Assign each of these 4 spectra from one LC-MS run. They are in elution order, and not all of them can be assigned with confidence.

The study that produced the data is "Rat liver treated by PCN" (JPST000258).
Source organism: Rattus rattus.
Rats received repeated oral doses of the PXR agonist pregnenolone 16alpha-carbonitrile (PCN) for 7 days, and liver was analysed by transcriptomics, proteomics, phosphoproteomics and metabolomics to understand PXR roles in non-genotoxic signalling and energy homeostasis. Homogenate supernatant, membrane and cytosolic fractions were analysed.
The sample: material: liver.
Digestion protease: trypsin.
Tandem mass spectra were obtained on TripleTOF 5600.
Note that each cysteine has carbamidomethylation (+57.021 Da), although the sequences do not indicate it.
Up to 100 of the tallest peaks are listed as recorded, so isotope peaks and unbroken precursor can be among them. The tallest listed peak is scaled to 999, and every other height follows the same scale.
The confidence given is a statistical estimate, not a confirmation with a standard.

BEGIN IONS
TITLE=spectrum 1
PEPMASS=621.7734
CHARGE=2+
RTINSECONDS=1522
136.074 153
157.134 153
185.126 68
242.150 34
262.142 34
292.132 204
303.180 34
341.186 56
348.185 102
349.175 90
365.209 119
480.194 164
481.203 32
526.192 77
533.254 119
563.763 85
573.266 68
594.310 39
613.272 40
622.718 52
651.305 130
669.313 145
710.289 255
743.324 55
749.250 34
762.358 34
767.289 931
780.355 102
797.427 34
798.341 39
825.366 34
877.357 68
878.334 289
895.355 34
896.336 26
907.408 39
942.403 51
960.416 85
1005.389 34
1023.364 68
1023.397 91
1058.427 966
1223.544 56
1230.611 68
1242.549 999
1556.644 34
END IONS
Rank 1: AIYQGPSS[+79.9663]PDK (98%)
Labelled peaks:
136.074  imm(Y)
157.134  a2
185.126  b2
262.142  y2
292.132  int YQ
341.186  y3-H2O
348.185  b3
526.192  y4
613.272  prec-NH3²⁺
669.313  y7-H3PO4
710.289  y6
767.289  y7
877.357  y8-H2O
878.334  y8-NH3
895.355  y8
1058.427  y9

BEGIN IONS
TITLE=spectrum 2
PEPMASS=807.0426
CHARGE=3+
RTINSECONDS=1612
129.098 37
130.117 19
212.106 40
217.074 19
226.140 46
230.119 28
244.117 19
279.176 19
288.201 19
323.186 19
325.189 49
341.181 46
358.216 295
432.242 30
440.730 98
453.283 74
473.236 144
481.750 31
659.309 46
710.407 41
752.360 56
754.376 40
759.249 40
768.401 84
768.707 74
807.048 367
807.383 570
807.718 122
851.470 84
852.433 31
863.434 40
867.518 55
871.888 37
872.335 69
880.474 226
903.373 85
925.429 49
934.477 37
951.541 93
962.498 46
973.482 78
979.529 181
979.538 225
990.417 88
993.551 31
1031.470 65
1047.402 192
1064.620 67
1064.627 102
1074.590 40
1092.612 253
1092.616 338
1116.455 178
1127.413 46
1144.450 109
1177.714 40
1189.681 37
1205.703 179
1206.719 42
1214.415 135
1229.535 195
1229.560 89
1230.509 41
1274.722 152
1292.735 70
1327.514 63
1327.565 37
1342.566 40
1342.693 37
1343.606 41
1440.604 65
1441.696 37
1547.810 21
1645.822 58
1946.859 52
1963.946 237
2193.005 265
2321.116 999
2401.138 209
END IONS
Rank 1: KPARPNSEVLLSGS[+79.9663]EDADDPNK (90%); KPARPNSEVLLS[+79.9663]GSEDADDPNK (5%)
Labelled peaks under the best match:
341.181  y3-NH3
358.216  y3
440.730  b8²⁺
473.236  y4
481.750  b9-NH3²⁺
659.309  y6
807.048  prec³⁺
807.383  prec³⁺ iso1
807.718  prec³⁺ iso2
863.434  b8-NH3
880.474  b8
903.373  y8
951.541  a9
962.498  b9-NH3
979.529  b9
1031.470  b19²⁺
1064.627  a10
1074.590  b10-H2O
1092.616  b10
1116.455  y11-H3PO4
1127.413  y10
1177.714  a11
1205.703  b11
1214.415  y11
1229.535  y12-H3PO4
1274.722  b12-H2O
1292.735  b12
1327.514  y12
1440.604  y13
1441.696  y14-H3PO4
1547.810  b15-H3PO4
1645.822  b15
1946.859  b18
1963.946  b19-H3PO4
2193.005  y21-H3PO4

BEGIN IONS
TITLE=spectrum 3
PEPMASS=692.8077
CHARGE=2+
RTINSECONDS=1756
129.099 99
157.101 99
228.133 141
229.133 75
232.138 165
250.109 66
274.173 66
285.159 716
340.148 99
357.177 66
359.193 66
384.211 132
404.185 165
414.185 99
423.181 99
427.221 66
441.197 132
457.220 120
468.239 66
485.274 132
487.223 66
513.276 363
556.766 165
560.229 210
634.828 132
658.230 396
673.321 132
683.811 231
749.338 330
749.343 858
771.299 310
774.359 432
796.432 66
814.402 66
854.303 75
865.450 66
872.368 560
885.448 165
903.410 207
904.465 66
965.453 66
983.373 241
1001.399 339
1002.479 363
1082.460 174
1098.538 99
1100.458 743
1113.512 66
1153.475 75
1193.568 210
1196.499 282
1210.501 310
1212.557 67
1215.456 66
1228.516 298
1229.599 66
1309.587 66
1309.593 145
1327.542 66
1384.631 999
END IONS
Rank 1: GVQVETISS[+79.9663]GDGR (65%); GVQVETIS[+79.9663]SGDGR (30%)
Labelled peaks under the best match:
228.133  int VQ
232.138  y2
285.159  b3
357.177  int QVE
404.185  y4
485.274  a5
513.276  b5
658.230  y6
673.321  y7-H3PO4
683.811  prec-H2O²⁺
771.299  y7
774.359  y8-H3PO4
796.432  b8-H2O
872.368  y8
903.410  y9-H3PO4
983.373  y9-H2O
1001.399  y9
1002.479  y10-H3PO4
1082.460  y10-H2O
1100.458  y10
1153.475  b11
1210.501  b12
1228.516  y11
1229.599  y12-H3PO4
1309.587  y12-H2O

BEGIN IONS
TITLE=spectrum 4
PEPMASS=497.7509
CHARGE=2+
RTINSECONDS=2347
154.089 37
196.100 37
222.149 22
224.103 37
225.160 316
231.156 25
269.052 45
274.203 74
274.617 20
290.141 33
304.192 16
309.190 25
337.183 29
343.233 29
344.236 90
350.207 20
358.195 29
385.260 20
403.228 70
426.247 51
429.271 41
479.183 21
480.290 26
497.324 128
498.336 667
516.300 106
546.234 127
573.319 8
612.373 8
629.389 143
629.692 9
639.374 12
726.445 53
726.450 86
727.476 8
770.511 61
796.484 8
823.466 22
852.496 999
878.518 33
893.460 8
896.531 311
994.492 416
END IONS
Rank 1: TS[+79.9663]PLLLDR (65%); T[+79.9663]SPLLLDR (20%)
Labelled peaks under the best match:
269.052  b2
290.141  y2
403.228  y3
479.183  b4
516.300  y4
612.373  y5-NH3
629.389  y5
726.450  y6
994.492  prec